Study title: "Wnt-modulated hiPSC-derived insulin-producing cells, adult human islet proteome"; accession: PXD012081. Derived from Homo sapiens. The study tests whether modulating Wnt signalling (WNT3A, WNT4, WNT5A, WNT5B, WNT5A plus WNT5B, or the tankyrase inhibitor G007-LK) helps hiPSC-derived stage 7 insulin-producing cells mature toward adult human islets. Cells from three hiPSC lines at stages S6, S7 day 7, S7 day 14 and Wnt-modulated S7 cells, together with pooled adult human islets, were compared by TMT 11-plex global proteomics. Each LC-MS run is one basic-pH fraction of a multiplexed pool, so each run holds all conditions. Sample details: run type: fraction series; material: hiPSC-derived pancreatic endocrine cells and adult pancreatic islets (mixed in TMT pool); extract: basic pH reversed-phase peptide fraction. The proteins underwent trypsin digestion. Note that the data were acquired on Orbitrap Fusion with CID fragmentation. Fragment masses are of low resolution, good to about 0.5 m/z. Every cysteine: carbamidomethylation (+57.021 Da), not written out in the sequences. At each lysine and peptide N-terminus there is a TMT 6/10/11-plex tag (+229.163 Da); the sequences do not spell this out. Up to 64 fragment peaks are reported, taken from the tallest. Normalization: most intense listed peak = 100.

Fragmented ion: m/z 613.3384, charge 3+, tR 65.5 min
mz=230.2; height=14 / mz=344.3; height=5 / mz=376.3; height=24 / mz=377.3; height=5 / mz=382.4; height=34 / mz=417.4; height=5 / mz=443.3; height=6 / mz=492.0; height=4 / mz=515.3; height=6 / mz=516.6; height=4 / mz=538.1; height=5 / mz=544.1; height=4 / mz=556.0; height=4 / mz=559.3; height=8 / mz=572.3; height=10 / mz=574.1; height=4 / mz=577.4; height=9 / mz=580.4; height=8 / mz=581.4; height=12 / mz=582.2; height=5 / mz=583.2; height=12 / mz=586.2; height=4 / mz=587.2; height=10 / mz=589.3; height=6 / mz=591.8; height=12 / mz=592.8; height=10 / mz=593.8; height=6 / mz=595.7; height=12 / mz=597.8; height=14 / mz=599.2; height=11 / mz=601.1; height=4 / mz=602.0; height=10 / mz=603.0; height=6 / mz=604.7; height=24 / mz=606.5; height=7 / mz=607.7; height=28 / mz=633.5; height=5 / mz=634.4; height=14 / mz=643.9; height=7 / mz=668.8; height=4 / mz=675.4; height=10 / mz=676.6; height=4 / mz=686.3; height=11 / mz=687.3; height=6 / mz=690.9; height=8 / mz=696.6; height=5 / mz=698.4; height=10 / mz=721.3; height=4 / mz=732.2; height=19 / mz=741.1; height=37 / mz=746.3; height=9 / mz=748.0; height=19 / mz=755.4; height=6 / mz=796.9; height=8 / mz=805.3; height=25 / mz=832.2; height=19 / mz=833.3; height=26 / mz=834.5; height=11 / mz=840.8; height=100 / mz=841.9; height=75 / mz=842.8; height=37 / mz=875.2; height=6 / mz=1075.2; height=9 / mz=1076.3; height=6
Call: NVENFLEACRK
Confidence: very strong
Mods: only the fixed ones
Formula: C74[13C]8H134N20[15N]2O23S
Monoisotopic mass: 1836.9922 Da
Precursor error: +0.6 ppm
Share of listed intensity explained: 25%
Bond coverage: 7 of 10
Observed mass: 1836.993 Da
Order taken from the database: L6-E7, A8-R10
Marked peaks:
* 344.3 = b1
* 376.3 = y1
* 377.3 = y1 13C
* 382.4 = y4 2+
* 443.3 = b2
* 515.3 = y2-NH3
* 572.3 = b3
* 675.4 = y3-NH3
* 686.3 = b4
* 687.3 = b4 13C
* 698.4 = y9 2+
* 732.2 = b10 2+
* 746.3 = y4-NH3
* 748.0 = y10 2+
* 833.3 = b5
* 834.5 = b5 13C